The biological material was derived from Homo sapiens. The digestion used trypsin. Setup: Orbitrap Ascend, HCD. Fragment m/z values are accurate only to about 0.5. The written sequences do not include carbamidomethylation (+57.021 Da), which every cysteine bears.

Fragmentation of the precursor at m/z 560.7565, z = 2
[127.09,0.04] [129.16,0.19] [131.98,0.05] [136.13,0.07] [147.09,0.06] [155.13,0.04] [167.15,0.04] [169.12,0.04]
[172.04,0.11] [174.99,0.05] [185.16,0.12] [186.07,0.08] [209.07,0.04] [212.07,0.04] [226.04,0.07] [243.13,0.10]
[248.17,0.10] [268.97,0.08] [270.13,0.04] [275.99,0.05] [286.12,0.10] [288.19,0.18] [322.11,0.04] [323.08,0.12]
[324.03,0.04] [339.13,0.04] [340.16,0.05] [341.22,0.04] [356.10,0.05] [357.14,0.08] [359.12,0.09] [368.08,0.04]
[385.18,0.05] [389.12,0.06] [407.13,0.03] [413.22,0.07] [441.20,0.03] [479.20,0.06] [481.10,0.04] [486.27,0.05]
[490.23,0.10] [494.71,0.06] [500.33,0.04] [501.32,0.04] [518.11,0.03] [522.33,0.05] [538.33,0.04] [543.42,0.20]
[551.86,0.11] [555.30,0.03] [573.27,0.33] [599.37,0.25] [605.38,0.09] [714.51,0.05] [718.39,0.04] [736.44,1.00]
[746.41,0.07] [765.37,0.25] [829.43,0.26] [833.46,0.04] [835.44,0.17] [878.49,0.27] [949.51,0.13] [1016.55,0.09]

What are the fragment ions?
{"immonium Y": 136.13, "b2-17": 155.13, "y1-18": 167.15, "b2": 172.04, "y1": 185.16, "b3-17": 268.97, "b3": 286.12, "b4": 385.18, "y3": 413.22, "prec-18^2": 551.86, "y4-18": 555.30, "y4": 573.27, "y5-18": 718.39, "y5": 736.44, "y6": 835.44, "y7": 949.51}

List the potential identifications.
GNNVYCLDR[Label:13C(6)15N(4)] (near certain)